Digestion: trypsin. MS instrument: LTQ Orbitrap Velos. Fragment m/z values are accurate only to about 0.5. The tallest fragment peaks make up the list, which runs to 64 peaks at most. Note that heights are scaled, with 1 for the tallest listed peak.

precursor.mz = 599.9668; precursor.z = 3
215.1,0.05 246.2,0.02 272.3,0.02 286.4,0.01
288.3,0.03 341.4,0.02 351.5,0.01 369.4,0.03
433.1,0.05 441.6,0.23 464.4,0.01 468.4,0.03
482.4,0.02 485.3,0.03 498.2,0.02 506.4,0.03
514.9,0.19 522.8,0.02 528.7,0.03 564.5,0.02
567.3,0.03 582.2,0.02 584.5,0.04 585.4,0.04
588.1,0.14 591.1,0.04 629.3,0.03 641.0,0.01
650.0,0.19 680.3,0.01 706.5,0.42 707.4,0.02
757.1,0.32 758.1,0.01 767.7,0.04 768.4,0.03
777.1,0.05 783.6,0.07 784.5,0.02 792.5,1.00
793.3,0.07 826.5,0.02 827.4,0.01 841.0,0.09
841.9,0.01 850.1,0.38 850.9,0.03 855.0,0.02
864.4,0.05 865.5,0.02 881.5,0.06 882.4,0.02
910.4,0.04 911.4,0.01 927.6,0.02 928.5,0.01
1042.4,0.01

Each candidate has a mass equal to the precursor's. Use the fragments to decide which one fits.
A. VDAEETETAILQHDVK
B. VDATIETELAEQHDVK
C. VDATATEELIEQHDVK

Option B: VDATIETELAEQHDVK.

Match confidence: 99%
Fragment annotation:
y11^2	650.0
y12^2	706.5
y13^2	757.1
y14^2	792.5
y15^2	850.1
b2	215.1
b6	629.3
b14^2	777.1
y14-H2O^2	783.6
y15-H2O^2	841.0